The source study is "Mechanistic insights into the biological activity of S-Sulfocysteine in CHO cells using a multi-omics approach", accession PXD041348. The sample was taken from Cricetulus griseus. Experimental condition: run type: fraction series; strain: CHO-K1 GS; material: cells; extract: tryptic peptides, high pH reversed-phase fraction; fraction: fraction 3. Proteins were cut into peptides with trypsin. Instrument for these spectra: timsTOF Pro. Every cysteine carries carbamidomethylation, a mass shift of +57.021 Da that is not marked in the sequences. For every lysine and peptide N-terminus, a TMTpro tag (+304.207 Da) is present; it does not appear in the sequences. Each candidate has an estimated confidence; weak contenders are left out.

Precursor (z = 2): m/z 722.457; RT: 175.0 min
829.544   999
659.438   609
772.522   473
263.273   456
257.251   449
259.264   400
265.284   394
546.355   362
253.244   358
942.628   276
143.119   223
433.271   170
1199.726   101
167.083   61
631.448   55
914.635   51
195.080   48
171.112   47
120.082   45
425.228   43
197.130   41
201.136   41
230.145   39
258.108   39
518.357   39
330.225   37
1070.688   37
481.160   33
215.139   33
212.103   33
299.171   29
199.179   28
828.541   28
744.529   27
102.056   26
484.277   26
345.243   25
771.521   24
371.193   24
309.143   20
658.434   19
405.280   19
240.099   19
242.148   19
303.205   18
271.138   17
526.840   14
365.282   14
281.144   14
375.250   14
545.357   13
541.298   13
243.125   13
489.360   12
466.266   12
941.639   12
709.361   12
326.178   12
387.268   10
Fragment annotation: 433.271 b1 +Q, 546.355 b2 +I, 659.438 b3 +L, 772.522 b4 +L, 829.544 b5 +G, 942.628 b6 +I, 1070.688 b7 +Q, 1199.726 b8 +E, 484.277 y4-H2O, 405.280 a1, 518.357 a2, 631.448 a3, 744.529 a4, 914.635 a6, 143.119 int. LG-CO, 171.112 int. LG, 240.099 int. QE-H2O, 242.148 int. IQ, 258.108 int. QE, 299.171 int. GIQ, 371.193 int. IQE, 102.056 immonium E
Putative peptide: QILLGIQELL, probability 99%
PTMs: only the fixed ones; Formula: C61[13C]7H119N13[15N]2O18; Calculated monoisotopic mass: 1442.9033 Da; Matched intensity: 56%; Cleavages seen: 8 of 9; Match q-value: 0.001; Specificity: one end was not made by the enzyme; Stretches of unproven order: none